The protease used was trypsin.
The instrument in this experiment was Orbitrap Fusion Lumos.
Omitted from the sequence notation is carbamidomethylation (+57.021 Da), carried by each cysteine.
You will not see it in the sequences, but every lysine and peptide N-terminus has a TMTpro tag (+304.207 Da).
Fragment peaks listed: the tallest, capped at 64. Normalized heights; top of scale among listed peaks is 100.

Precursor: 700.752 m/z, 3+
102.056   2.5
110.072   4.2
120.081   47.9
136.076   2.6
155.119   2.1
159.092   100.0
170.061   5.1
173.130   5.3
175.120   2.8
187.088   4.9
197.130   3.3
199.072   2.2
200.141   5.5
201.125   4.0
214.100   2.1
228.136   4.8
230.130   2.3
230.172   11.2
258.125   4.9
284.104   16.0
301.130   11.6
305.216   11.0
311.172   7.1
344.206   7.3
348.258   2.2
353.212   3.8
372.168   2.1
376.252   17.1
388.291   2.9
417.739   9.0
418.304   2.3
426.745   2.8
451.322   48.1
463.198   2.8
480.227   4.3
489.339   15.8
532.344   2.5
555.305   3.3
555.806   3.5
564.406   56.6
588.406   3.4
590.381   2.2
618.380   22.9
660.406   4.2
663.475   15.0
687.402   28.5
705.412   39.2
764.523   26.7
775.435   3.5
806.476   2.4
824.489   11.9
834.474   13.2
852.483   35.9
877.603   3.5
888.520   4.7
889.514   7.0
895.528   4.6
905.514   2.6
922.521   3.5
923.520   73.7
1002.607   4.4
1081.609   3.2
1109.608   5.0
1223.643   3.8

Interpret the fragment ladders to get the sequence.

Precursor record: m/z 700.752 | charge 3+ | neutral mass 2099.234 Da.

y-ion ladder, read starting at the C-terminus, from H2O plus a proton (19.018):
y1 451.322: +432.304 = K(+304.21)
y2 564.406: +113.084 = L/I
y3 663.475: +99.069 = V
y4 764.523: +101.048 = T
y5 877.603: +113.080 = L/I
MH+ exceeds the last y ion by 1222.64, corresponding to a gap of unknown composition

b ladder, starting at 1.007 for a proton, read from the N-terminus:
b1 376.252: +375.245 = A with the terminal +304.21
b2 489.339: +113.087 = L/I
b3 618.380: +129.041 = E
b4 705.412: +87.032 = S
b5 852.483: +147.071 = F
b6 923.520: +71.037 = A
b7 1109.608: +186.088 = W
b8 1223.643: +114.035 = N

AIESFAWNITVLK is the matched peptide, and its calculated mass is 2099.228 Da. The steps do not tell L from I, so the letters chosen there are not shown by the ladders.

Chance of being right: 99%
Ions assigned:
y1 +K	451.322
y2 +L	564.406
y3 +V	663.475
y4 +T	764.523
y5 +I	877.603
b1 +A	376.252
b2 +I	489.339
b3 +E	618.380
b4 +S	705.412
b5 +F	852.483
b6 +A	923.520
b7 +W	1109.608
b8 +N	1223.643
b4-H2O	687.402
b5-H2O	834.474
b6-H2O	905.514
a1	348.258
a3	590.381
a5	824.489
a6	895.528
a7	1081.609
int. TV-CO	173.130
int. NI-CO	200.141
int. TV	201.125
int. NI	228.136
int. AW-CO	230.130
int. AW	258.125
int. WN	301.130
int. AWN	372.168
imm. E	102.056
imm. F	120.081
imm. W	159.092
intact tag	305.216